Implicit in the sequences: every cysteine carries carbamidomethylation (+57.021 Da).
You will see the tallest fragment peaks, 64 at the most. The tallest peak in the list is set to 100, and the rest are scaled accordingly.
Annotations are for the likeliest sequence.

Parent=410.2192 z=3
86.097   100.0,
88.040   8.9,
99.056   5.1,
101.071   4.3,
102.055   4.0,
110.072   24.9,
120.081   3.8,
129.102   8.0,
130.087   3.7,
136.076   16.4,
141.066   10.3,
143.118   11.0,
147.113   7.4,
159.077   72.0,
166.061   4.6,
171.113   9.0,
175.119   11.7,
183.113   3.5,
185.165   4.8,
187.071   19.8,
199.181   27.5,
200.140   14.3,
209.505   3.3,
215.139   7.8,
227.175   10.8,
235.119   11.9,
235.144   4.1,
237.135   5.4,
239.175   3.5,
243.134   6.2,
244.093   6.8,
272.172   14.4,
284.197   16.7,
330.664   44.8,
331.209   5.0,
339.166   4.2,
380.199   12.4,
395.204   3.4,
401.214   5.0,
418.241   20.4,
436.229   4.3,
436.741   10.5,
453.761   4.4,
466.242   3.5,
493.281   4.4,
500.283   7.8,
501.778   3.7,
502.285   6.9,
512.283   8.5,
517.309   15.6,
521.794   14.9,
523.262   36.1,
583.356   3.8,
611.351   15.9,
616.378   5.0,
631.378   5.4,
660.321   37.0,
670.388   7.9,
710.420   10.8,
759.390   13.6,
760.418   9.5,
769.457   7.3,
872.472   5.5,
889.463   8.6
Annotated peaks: 86.097 (L/I immonium), 88.040 (a1), 110.072 (H immonium), 136.076 (Y immonium), 143.118 (int GL-CO), 159.077 (a2), 171.113 (int GL), 175.119 (y1), 187.071 (b2), 199.181 (int LL-CO), 227.175 (int LL), 237.135 (int VH), 244.093 (b3), 284.197 (int GLL), 330.664 (y6++), 339.166 (b4-H2O), 380.199 (y7++), 395.204 (y3), 436.741 (y8++), 466.242 (y4), 493.281 (y9++), 521.794 (y10++), 523.262 (y5), 660.321 (y6), 759.390 (y7), 872.472 (y8)
Suggested sequence: DAGLLVHGAGYR
Certainty: 99%
Modifications: none | Chemical formula: C54H85N17O16 | Calculated mass: 1227.6360 Da | Precursor error: -0.2 ppm | Intensity explained: 65% | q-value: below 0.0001 | Protein's organism: Cupriavidus necator | Order not shown by the fragments: D1-A2, G10-Y11
Likely interfering peptide: NLPHVAVVEPR [z=3] - 272.172 (y2), 401.214 (y3), 500.283 (y4), 670.388 (y6), 769.457 (y7)

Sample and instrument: The origin of the sample is Cupriavidus necator H16. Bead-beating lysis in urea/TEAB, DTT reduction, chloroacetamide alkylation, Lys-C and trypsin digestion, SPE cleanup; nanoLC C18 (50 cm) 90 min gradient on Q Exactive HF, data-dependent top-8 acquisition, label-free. Sample details: strain: H16 (DSM 428); genome: GCA_000009285.2; material: whole cells; setting: chemostat steady state; medium: minimal medium, ammonium limitation (fructose carbon source); dilution rate: 0.25 per hour. Protease for the digest: trypsin. MS2 spectra: HCD, acquired on Q Exactive HF.